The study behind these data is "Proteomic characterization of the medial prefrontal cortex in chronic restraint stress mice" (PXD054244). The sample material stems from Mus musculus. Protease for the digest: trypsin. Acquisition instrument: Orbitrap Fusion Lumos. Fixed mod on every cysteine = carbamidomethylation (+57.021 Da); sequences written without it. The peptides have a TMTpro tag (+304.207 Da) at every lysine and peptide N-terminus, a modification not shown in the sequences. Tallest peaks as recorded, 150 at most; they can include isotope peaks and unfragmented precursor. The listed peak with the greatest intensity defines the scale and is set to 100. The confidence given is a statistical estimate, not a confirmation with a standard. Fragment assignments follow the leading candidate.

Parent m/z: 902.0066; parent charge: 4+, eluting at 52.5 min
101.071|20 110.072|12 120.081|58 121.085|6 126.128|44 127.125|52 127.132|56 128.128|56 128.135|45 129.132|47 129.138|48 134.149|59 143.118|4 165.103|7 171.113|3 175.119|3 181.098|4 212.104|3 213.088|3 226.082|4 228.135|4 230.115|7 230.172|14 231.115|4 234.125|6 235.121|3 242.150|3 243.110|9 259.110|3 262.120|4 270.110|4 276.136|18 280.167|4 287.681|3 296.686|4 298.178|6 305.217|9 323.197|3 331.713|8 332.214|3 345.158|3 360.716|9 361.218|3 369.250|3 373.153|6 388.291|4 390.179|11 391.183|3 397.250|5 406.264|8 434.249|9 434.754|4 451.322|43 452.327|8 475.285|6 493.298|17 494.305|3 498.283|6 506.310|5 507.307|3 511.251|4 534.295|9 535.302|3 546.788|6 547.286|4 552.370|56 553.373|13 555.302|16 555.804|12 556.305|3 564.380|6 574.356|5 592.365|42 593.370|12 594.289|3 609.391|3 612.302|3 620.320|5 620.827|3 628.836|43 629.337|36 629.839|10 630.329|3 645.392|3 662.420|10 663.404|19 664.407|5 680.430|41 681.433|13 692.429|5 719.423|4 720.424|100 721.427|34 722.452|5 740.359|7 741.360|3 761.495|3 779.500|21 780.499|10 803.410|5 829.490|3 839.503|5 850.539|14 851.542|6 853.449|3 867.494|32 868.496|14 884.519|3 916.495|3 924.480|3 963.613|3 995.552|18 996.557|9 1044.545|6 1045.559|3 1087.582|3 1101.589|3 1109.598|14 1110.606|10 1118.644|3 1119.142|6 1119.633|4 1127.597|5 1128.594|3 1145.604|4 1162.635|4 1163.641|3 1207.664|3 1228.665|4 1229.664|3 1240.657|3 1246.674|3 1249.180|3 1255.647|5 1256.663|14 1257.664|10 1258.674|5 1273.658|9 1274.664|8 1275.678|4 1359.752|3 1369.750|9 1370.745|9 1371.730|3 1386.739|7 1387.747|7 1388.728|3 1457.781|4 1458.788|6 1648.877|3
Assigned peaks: 451.32 (y(1)), 552.37 (y(2)), 680.43 (y(3)), 779.50 (y(4)), 850.54 (y(5)), 963.61 (y(6)), 1118.64 (y(18)++), 406.26 (b(1)), 493.30 (b(2)), 592.37 (b(3)), 720.42 (b(4)), 867.49 (b(5)), 995.55 (b(6)), 1109.60 (b(7)), 1256.66 (b(8)), 1369.75 (b(9)), 662.42 (y(3)-H2O), 663.40 (y(3)-NH3), 331.71 (y(3)-H2O++), 761.50 (y(4)-H2O), 475.29 (b(2)-H2O), 574.36 (b(3)-H2O), 692.43 (a(4)), 839.50 (a(5)), 1228.67 (a(8)), 143.12 (int. AV-CO), 171.11 (int. AV), 212.10 (int. QT-H2O), 228.14 (int. VQ), 230.12 (int. QT), 234.13 (int. NF-CO), 235.12 (int. HP), 242.15 (int. LQ), 243.11 (int. QN), 262.12 (int. NF), 270.11 (int. PGD), 276.14 (int. QF), 280.17 (int. PTV-H2O), 298.18 (int. PTV), 390.18 (int. FQN), 397.25 (int. PTVV), 511.25 (int. PGDLQ), 612.30 (int. PGDLQT), 101.07 (imm Q), 110.07 (imm H), 120.08 (imm F), 305.22 (intact tag), 126.13 (tag reporter), 127.13 (tag reporter), 127.13 (tag reporter), 128.13 (tag reporter), 128.14 (tag reporter), 129.13 (tag reporter), 129.14 (tag reporter), 134.15 (tag reporter), 121.09 (imm F iso1), 332.21 (y(3)-H2O++ iso1), 391.18 (int. FQN iso1), 452.33 (y(1) iso1), 494.31 (b(2) iso1), 553.37 (y(2) iso1), 593.37 (b(3) iso1), 664.41 (y(3)-NH3 iso1), 681.43 (y(3) iso1), 721.43 (b(4) iso1), 780.50 (y(4) iso1), 851.54 (y(5) iso1), 868.50 (b(5) iso1), 996.56 (b(6) iso1), 1110.61 (b(7) iso1), 1119.14 (y(18)++ iso1), 1229.66 (a(8) iso1), 1257.66 (b(8) iso1), 1258.67 (b(8) iso2), 1370.75 (b(9) iso1)
Candidates: {"TSVQFQNFLPTVVHPGDLQTQLAVQTK": "99%"}
PTMs: only the fixed ones
Intensity explained: 75%
Cleavages seen: 15 of 26
Protein match: AP-2 complex subunit alpha-1 (Ap2a1, P17426)
Residues: 784-810
Taxon: Mus musculus
Order not fixed by the main ion series: P10-Q21